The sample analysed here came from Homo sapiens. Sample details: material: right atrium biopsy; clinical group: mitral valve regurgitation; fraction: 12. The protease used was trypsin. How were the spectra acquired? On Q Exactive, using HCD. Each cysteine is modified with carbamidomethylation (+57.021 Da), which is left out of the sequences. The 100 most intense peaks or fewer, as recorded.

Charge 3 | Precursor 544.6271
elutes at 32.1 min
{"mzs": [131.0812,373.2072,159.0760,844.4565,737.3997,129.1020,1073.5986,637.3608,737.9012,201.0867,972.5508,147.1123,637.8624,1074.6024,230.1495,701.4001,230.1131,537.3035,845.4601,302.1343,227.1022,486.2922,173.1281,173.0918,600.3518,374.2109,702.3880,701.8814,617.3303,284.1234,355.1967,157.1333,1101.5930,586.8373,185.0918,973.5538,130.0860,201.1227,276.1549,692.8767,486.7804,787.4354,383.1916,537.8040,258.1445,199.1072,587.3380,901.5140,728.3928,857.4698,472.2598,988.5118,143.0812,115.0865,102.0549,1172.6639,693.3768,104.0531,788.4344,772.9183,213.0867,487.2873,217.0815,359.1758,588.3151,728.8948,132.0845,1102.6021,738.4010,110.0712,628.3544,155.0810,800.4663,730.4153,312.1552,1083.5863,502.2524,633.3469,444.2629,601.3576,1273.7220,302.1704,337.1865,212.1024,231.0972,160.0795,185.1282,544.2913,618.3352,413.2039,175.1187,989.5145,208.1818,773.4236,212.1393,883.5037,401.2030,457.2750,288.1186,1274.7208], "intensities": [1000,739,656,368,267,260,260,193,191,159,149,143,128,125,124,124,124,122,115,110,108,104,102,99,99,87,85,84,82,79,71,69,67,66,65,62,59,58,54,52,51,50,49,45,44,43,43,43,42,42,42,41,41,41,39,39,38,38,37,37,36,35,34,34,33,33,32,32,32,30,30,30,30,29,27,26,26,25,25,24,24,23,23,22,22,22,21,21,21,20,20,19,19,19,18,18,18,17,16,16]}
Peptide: SAAETVTKGGIMLPEK
Est. probability: 99%
Also possible: none
Modifications: none | Molecular formula: C70H122N18O24S | Monoisotopic mass: 1630.8600 Da | Explained intensity: 86% | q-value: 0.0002 | Protein: 10 kDa heat shock protein, mitochondrial (HSPE1, P61604) | Observed mass: 1630.859 Da | Order not fixed by the main ion series: none
Peaks accounted for: 102.0549 (imm E), 104.0531 (imm M), 115.0865 (internal-AA-CO), 129.1020 (y1-H2O), 130.0860 (y1-NH3), 131.0812 (a2), 132.0845 (a2 M+1), 143.0812 (internal-AA), 147.1123 (y1), 159.0760 (b2), 160.0795 (b2 M+1), 173.0918 (internal-AE-CO), 173.1281 (internal-TV-CO), 199.1072 (internal-PE-CO), 201.0867 (internal-AE), 201.1227 (internal-TV), 212.1024 (b3-H2O), 212.1393 (internal-TK-H2O), 213.0867 (internal-ET-H2O), 227.1022 (internal-PE), 230.1131 (b3), 230.1495 (internal-TK), 231.0972 (internal-ET), 258.1445 (y2-H2O), 276.1549 (y2), 284.1234 (internal-AET-H2O), 302.1343 (internal-AET), 302.1704 (internal-TVT), 355.1967 (y3-H2O), 359.1758 (internal-GGIM), 373.2072 (y3), 374.2109 (y3 M+1), 401.2030 (internal-AETV), 486.2922 (y4), 486.7804 (y9²⁺), 537.3035 (y10²⁺), 537.8040 (y10²⁺ M+1), 586.8373 (y11²⁺), 587.3380 (y11²⁺ M+1), 617.3303 (y5), 618.3352 (y5 M+1), 628.3544 (y12-H2O²⁺), 637.3608 (y12²⁺), 637.8624 (y12²⁺ M+1), 692.8767 (y13-H2O²⁺), 693.3768 (y13-H2O²⁺ M+1), 701.8814 (y13²⁺), 702.3880 (y13²⁺ M+1), 728.3928 (y14-H2O²⁺), 728.8948 (y14-H2O²⁺ M+1), 730.4153 (y6), 737.3997 (y14²⁺), 737.9012 (y14²⁺ M+1), 738.4010 (y14²⁺ M+2), 772.9183 (y15²⁺), 773.4236 (y15²⁺ M+1), 787.4354 (y7), 788.4344 (y7 M+1), 844.4565 (y8), 845.4601 (y8 M+1), 972.5508 (y9), 973.5538 (y9 M+1), 1073.5986 (y10), 1074.6024 (y10 M+1), 1172.6639 (y11), 1273.7220 (y12), 1274.7208 (y12 M+1)